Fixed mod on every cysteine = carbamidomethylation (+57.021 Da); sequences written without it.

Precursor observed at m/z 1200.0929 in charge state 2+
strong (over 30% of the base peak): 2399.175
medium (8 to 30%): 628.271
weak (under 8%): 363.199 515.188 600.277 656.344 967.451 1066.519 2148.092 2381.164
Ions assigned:
- 363.199: y(3) +STR
- 656.344: y(6) +HGV
- 515.188: b(4)
- 628.271: b(5) +L
- 967.451: b(8) +PEL
- 1066.519: b(9) +V
- 600.277: a(5)
- 2399.175: p
First choice: HDFDLPELVATMLNFHGVSTR
Probability: 90%
Also possible: none found
Modifications: none | Monoisotopic mass: 2398.1740 Da | Precursor error: -1.1 ppm | Backbone bonds with an ion: 6 of 20 | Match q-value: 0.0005 | Source protein: L-threonine 3-dehydrogenase, mitochondrial (Tdh, Q8K3F7) | Position in protein: 348-368 | Taxon: Mus musculus | Precursor neutral mass: 2398.171 Da

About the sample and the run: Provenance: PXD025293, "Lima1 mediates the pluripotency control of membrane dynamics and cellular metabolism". In terms of species, the sample is from Mus musculus. Recorded for this sample: treatment: proximity-dependent biotinylation of Lima1 interactors; extract: anti-biotin antibody enrichment of biotinylated peptides. Proteolytic enzyme: trypsin. Which instrument? timsTOF Pro. Fragment peaks have been charge-reduced to 1+ wherever their charge could be determined.